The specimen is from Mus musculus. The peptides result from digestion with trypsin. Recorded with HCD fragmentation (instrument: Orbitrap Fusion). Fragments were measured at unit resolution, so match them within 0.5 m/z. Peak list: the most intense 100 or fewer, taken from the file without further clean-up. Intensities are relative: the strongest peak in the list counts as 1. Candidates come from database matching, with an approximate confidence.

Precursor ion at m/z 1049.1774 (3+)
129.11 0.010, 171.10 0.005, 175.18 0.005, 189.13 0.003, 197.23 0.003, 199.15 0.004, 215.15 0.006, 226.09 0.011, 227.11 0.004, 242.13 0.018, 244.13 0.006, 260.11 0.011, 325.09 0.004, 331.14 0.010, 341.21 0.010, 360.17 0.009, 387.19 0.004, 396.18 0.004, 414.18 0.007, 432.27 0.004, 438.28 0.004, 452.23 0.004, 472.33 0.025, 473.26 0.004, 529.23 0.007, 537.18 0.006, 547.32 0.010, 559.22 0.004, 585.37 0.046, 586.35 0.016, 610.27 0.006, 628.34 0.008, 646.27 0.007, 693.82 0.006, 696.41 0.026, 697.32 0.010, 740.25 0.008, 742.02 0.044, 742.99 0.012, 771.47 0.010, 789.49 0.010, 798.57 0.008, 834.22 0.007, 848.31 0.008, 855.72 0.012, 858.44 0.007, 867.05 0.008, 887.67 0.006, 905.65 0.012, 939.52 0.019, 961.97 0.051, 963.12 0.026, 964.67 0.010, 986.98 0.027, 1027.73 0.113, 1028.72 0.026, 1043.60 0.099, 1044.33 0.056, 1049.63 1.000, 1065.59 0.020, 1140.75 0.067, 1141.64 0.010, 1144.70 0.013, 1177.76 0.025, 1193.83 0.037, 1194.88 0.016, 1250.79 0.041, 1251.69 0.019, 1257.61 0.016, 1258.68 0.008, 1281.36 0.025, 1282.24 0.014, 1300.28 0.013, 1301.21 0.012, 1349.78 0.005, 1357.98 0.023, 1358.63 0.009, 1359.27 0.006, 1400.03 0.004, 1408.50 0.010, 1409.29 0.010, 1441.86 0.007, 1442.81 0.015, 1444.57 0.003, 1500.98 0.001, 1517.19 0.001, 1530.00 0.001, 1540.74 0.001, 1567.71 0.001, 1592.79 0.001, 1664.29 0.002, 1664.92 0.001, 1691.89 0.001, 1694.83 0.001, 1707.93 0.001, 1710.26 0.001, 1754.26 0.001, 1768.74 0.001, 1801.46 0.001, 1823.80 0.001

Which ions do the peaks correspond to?
1027.73,y(20)^2+
1043.60,precursor-18^3+
585.37,y(5)
742.02,y(14)^2+
1250.79,y(24)^2+
1193.83,y(23)^2+
472.33,y(4)
1281.36,b(26)^2+
1357.98,y(26)^2+
939.52,y(27)^3+
242.13,b(3)-18
1257.61,y(12)
586.35,y(5) M+1
1442.81,b(29)^2+
1300.28,y(25)^2+
1144.70,b(23)^2+
905.65,y(26)^3+
260.11,b(3)
547.32,b(6)
1408.50,y(27)^2+
964.67,b(10)
771.47,y(7)
331.14,b(4)
1258.68,y(12) M+1
628.34,b(7)-18
834.22,y(24)^3+
858.44,y(8)
646.27,b(7)
529.23,b(6)-18
414.18,b(5)-18
244.13,y(2)-18
175.18,y(1)
171.10,b(2)-18
473.26,y(4) M+1
432.27,b(5)
189.13,b(2)

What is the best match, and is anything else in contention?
{"STAATDVNGFKPSGSENPKNNGNSADLPLSR": "99%"}

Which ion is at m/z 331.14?
What appears at m/z 331.14 is b(4), namely the first 4 residues (STAA), charge 1+.

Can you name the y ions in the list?
y1, y4, y5, y7, y8, y12, y14, y20, y23, y24, y25, y26 and y27.

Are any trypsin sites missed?
1, on the C-terminal side of K19.

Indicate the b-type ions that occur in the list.
b2, b3, b4, b5, b6, b7, b10, b23, b26 and b29.